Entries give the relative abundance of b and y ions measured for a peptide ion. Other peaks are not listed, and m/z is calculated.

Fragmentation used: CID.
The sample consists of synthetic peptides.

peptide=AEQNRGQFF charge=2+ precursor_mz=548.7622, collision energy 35
166.086	6	y1
201.087	6	b2
300.148	1	b5^2
313.155	74	y2
327.672	1	y5^2
328.659	1	b6^2
329.146	3	b3
384.693	5	y6^2
392.688	3	b7^2
441.213	4	y3
443.188	2	b4
448.722	44	y7^2
466.223	84	b8^2
498.235	5	y4
599.290	13	b5
654.336	3	y5
656.311	6	b6
768.379	14	y6
784.370	100	b7
896.437	10	y7
931.438	14	b8

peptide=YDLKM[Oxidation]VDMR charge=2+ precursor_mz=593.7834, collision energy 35
175.119	3	y1
260.631	1	y4^2
260.642	1	b4^2
279.098	3	b2
306.159	100	y2
334.149	2	y5^2
334.160	2	b5^2
392.182	11	b3
398.196	5	y6^2
421.186	3	y3
441.207	1	b7^2
454.738	56	y7^2
506.728	2	b8^2
512.252	3	y8^2
520.255	8	y4
520.277	8	b4
667.290	17	y5
667.312	17	b5
766.380	4	b6
795.385	7	y6
881.407	81	b7
908.469	2	y7
1012.448	2	b8
1023.496	1	y8

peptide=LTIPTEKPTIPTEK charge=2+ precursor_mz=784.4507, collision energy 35
276.155	2	y2
328.223	6	b3
377.203	1	y3
392.234	1	b7^2
393.224	1	y7^2
425.276	1	b4
440.761	1	b8^2
457.271	3	y8^2
474.256	29	y4
491.284	1	b9^2
521.793	1	y9^2
526.324	1	b5
547.826	3	b10^2
572.316	2	y10^2
587.340	2	y5
596.353	1	b11^2
620.843	100	y11^2
655.366	3	b6
677.385	22	y12^2
688.388	1	y6
711.398	2	b13^2
727.909	17	y13^2
785.440	1	y7
880.514	2	b8
913.535	12	y8
981.562	1	b9
1042.578	2	y9
1094.646	22	b10
1143.626	3	y10
1191.698	1	b11
1240.678	27	y11
1292.746	1	b12
1353.762	1	y12
1421.789	2	b13
1454.810	1	y13

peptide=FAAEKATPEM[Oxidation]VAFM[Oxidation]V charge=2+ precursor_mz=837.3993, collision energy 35
265.122	5	y2
290.150	1	b3
360.190	1	b7^2
412.190	12	y3
419.193	3	b4
473.237	2	b9^2
483.227	8	y4
546.755	1	b10^2
547.287	4	b5
582.296	6	y5
596.289	1	b11^2
618.325	9	b6
628.307	1	y11^2
631.808	4	b12^2
692.828	3	y12^2
705.342	6	b13^2
719.372	96	b7
728.347	7	y13^2
729.331	7	y6
763.865	1	y14^2
778.860	42	b14^2
816.425	1	b8
858.374	1	y7
945.468	5	b9
955.426	100	y8
1056.474	11	y9
1092.503	8	b10
1127.511	6	y10
1191.571	25	b11
1255.606	3	y11
1262.609	23	b12
1384.649	1	y12
1409.677	20	b13
1455.686	1	y13
1556.712	1	b14

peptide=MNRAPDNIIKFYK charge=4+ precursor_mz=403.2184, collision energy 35
147.113	1	y1
201.600	3	b3^2
229.126	1	y3^2
233.479	1	y5^3
237.118	4	b4^2
246.091	1	b2
271.174	1	y6^3
285.644	1	b5^2
293.173	1	y4^2
309.188	5	y7^3
310.176	1	y2
343.158	1	b6^2
347.531	3	y8^3
349.715	2	y5^2
379.882	5	y9^3
385.210	10	b10^3
400.179	1	b7^2
403.561	1	y10^3
434.233	1	b11^3
455.594	7	y11^3
456.721	13	b8^2
457.245	13	y3
463.279	6	y7^2
473.229	3	b4
488.587	5	b12^3
493.609	100	y12^3
513.263	1	b9^2
520.792	4	y8^2
569.319	20	y9^2
577.311	1	b10^2
585.340	4	y4
604.837	1	y10^2
685.309	1	b6
698.424	1	y5
799.352	1	b7
912.436	1	b8
925.551	1	y7
1025.520	1	b9